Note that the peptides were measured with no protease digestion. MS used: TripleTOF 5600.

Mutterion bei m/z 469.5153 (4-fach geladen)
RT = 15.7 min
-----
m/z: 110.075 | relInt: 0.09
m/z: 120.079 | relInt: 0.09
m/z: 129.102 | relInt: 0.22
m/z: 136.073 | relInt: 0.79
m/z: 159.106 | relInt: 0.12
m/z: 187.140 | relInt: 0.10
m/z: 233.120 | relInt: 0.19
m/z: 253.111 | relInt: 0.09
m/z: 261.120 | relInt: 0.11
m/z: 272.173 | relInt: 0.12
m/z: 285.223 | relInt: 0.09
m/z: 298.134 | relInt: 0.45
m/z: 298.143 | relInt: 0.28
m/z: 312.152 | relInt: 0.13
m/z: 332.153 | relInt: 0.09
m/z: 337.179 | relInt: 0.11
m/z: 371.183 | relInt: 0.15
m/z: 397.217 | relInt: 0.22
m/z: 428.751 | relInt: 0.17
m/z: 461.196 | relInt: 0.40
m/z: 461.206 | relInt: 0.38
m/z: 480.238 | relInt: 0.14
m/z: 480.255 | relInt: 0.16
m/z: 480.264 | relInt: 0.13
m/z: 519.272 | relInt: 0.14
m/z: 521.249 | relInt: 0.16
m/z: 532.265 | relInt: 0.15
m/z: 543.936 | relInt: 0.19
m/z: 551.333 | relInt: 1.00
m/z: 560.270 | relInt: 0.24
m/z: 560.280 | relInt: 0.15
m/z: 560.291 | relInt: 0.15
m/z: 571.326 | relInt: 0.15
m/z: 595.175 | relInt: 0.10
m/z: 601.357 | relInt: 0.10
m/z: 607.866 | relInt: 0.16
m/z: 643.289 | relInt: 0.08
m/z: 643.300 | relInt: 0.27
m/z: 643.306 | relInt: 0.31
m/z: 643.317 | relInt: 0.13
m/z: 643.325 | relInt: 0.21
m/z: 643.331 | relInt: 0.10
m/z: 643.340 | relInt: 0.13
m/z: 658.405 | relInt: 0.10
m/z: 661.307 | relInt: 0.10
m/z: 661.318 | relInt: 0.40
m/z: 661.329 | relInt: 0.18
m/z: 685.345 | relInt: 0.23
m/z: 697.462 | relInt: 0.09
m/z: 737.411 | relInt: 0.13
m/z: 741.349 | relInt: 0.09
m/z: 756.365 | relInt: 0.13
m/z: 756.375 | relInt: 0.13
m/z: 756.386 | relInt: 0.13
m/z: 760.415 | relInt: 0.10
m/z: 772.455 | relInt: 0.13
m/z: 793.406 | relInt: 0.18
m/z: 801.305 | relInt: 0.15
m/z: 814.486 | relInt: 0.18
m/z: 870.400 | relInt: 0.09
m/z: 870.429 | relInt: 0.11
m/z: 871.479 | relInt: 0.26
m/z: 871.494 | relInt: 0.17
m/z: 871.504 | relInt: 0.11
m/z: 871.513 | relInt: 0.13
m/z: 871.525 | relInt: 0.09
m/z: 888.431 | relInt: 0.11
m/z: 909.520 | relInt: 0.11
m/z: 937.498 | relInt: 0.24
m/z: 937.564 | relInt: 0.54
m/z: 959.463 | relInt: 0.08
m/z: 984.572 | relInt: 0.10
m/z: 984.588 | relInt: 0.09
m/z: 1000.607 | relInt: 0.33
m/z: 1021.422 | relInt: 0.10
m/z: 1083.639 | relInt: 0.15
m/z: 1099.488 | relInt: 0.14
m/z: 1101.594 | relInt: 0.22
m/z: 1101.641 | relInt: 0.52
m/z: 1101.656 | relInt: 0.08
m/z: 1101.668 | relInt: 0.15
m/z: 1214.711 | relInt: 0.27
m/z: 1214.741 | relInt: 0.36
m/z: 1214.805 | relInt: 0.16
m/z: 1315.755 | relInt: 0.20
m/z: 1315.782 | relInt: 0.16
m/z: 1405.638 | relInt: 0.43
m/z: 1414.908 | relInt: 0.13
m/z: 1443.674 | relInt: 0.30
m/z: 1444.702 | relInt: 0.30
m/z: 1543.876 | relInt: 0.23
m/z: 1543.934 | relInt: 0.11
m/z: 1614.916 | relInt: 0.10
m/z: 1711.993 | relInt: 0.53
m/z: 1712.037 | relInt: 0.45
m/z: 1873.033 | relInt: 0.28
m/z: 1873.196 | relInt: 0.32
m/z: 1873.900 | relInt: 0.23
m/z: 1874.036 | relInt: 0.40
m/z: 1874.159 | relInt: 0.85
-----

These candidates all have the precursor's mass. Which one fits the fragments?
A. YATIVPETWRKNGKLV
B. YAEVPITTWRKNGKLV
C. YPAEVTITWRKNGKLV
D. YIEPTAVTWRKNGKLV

Chosen: C (YPAEVTITWRKNGKLV). b and y ions matched to peaks: 7 for A, 9 for B, 19 for C and 7 for D.

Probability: 99%
Peak annotations:
immonium Y: 136.07
a2: 233.12
b2: 261.12
y7 3+: 272.17
int. PAE: 298.14
b3: 332.15
y15 4+: 428.75
b4: 461.21
y9 2+: 551.33
b5: 560.27
y15 3+: 571.33
y10 2+: 607.87
b6-H2O: 643.31
y6: 658.41
b6: 661.32
b7-H2O: 756.39
y13 2+: 772.46
y8: 1000.61
y9-H2O: 1083.64
y9: 1101.66
y10: 1214.74
y11: 1315.78
y12: 1414.91
y13: 1543.88
y14: 1614.92
y15: 1711.99